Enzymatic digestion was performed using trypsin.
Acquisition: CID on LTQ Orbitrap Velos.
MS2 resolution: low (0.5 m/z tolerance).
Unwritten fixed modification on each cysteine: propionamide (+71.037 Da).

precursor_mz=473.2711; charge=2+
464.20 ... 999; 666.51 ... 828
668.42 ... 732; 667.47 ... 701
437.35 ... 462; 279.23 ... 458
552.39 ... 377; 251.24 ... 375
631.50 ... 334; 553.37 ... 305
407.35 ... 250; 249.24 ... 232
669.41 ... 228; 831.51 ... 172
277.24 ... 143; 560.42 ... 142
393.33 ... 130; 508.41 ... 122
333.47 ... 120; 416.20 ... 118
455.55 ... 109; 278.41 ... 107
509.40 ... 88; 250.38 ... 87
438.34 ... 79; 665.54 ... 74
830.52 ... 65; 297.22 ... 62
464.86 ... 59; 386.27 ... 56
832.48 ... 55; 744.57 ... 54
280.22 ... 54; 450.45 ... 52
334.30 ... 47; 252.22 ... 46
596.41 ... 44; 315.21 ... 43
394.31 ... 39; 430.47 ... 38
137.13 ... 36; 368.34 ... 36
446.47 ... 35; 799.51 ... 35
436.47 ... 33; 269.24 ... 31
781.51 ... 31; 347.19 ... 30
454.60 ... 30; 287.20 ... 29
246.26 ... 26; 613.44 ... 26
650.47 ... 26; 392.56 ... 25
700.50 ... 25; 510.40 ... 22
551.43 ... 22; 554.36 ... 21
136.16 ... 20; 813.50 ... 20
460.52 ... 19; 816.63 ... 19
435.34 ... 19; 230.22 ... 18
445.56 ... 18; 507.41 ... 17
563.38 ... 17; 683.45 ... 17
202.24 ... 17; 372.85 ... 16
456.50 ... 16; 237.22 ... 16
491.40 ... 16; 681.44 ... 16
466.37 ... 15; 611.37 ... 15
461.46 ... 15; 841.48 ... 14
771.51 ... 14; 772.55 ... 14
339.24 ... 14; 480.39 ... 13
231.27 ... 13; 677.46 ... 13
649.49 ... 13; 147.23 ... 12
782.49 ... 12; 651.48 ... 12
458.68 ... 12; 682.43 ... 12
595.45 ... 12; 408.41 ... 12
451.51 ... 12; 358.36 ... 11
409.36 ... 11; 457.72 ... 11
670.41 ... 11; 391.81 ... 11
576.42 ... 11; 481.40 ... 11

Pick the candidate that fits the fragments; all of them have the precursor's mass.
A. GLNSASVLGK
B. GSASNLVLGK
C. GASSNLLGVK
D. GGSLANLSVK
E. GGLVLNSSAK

(D)

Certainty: 99%
Peak labels: 246.26 is y2, 333.47 is y3, 446.47 is y4, 560.42 is y5, 631.50 is y6, 744.57 is y7, 831.51 is y8, 416.20 is y8^2+, 386.27 is b5, 700.50 is b8, 799.51 is b9, 407.35 is y8-H2O^2+, 297.22 is b4-H2O, 368.34 is b5-H2O, 596.41 is b7-NH3, 781.51 is b9-H2O, 287.20 is a4, 464.20 is parent-H2O^2+, 832.48 is y8 isotope